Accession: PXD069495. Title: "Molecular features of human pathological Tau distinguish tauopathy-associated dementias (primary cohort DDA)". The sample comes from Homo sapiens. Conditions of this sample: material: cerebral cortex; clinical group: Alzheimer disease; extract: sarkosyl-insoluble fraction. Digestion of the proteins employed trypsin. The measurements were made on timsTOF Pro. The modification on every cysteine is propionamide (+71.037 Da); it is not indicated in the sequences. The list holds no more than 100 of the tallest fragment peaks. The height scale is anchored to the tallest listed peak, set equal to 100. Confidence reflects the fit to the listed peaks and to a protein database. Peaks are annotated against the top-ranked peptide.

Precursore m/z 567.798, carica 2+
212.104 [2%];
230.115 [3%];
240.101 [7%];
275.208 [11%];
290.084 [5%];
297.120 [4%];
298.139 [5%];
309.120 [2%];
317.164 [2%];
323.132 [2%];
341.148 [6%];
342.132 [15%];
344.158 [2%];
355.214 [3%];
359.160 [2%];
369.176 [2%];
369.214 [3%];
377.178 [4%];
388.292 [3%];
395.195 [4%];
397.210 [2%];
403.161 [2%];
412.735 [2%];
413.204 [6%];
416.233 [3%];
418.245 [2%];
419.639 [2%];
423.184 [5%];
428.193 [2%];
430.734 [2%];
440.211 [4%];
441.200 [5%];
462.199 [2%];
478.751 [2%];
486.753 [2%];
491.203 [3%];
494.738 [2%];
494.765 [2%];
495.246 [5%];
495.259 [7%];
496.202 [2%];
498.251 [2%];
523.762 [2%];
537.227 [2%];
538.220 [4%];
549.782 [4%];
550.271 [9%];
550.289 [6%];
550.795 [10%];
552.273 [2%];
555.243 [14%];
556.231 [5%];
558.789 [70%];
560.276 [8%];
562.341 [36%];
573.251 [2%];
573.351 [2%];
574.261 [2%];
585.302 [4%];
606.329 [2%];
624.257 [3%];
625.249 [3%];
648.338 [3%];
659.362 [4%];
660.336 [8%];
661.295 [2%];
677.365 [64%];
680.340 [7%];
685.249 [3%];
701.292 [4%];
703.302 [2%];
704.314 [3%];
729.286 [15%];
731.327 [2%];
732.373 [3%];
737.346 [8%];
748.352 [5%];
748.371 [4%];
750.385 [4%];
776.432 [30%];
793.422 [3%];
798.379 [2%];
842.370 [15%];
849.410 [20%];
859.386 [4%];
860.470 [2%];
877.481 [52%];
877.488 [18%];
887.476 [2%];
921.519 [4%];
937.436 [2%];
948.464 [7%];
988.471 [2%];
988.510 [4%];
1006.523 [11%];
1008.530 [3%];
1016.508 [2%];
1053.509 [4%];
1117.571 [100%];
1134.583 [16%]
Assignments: a2 230.115 | b2-H2O 240.101 | y2 275.208 | b3-H2O 341.148 | b3-NH3 342.132 | b3 359.160 | y3 388.292 | int DCL 403.161 | int CLK 416.233 | y7-NH3++ 430.734 | b4-H2O 440.211 | b4-NH3 441.200 | b8++ 494.738 | y8-H2O++ 494.765 | y8-NH3++ 495.246 | b5-H2O 555.243 | b5-NH3 556.231 | prec-H2O++ 558.789 | y4 562.341 | b5 573.251 | y5-H2O 659.362 | y5-NH3 660.336 | y5 677.365 | b6-H2O 729.286 | y6 776.432 | b7-H2O 842.370 | y7 877.481 | b8 988.471 | y8-H2O 988.510 | y8 1006.523 | prec 1134.583
Peptide candidates:
1. QETVDCLKK	firm, 99%
Intensity explained: 53%; Bonds covered: 8 of 8